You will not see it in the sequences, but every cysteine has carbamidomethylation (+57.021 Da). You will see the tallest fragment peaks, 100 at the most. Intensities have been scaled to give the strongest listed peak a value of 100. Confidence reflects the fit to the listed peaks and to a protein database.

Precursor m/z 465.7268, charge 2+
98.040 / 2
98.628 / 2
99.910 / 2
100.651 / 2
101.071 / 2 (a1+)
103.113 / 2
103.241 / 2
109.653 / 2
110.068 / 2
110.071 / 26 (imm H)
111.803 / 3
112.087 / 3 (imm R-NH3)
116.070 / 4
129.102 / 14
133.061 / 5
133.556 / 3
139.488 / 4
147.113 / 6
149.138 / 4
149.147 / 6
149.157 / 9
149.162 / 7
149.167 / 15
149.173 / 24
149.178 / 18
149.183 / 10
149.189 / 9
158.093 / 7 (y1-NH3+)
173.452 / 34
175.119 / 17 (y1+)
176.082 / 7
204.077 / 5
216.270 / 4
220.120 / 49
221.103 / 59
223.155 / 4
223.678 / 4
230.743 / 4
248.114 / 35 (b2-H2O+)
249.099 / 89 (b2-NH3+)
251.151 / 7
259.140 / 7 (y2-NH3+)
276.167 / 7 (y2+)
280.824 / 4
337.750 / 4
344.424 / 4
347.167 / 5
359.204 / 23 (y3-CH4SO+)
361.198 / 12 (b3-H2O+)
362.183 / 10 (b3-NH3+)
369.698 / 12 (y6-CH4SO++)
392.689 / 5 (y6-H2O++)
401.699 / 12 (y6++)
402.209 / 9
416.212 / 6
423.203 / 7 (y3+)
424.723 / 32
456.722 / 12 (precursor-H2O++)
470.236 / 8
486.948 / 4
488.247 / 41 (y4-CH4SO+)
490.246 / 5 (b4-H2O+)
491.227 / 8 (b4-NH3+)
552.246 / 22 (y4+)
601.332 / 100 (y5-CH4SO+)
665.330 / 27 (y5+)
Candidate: QHLEM(+15.99)TR [0.99]
Modified residues: oxidation on M5 | Theoretical neutral mass: 929.4389 Da | Error: +0.2 ppm | Matched intensity: 54% | Protein match: Tryptophan--tRNA ligase (trpS, Q8RGA3) | Taxon: Fusobacterium nucleatum | Observed mass: 929.439 Da | Stretches of unproven order: none

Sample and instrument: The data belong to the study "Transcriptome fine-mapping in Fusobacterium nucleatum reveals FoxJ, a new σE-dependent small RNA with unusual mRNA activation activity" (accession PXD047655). Organism of origin: Fusobacterium nucleatum subsp. nucleatum ATCC 23726. Sample conditions: strain: ATCC 23726; material: cells; genome: NZ_CP028109.1. Digestion protease: trypsin. Spectra were recorded on Orbitrap Fusion using HCD fragmentation.